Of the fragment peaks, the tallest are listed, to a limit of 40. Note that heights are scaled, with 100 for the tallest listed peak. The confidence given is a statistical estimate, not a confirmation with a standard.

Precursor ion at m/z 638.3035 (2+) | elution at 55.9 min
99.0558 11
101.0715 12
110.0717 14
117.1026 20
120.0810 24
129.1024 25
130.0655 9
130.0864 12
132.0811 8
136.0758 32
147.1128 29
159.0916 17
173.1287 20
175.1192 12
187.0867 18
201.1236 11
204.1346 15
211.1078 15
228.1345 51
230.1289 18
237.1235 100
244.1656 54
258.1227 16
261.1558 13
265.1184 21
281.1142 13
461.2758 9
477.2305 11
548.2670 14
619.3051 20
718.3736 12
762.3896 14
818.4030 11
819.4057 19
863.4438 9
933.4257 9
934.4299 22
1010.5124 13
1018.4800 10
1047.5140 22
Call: AWDNAVAAGTDGK, probability 99%
Modified residues: none
Calculated mass: 1274.5891 Da
Precursor error: +2.6 ppm
Intensity explained: 25%
Bond coverage: 7 of 12
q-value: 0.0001
Protein: Lupus La protein (ssb-1, O01806)
Taxon: Caenorhabditis elegans
Identified fragments: 129.1024 y1-H2O+, 130.0864 y1-NH3+, 147.1128 y1+, 159.0916 immonium W, 204.1346 y2+, 230.1289 a2+, 258.1227 b2+, 477.2305 y5+, 548.2670 y6+, 619.3051 y7+, 718.3736 y8+, 1018.4800 y11+

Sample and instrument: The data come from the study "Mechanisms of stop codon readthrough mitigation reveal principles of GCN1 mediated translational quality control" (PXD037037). Organisms in this study: Caenorhabditis elegans and Homo sapiens. For digestion, trypsin was used. The spectra come from Q Exactive HF, and fragmentation was by HCD.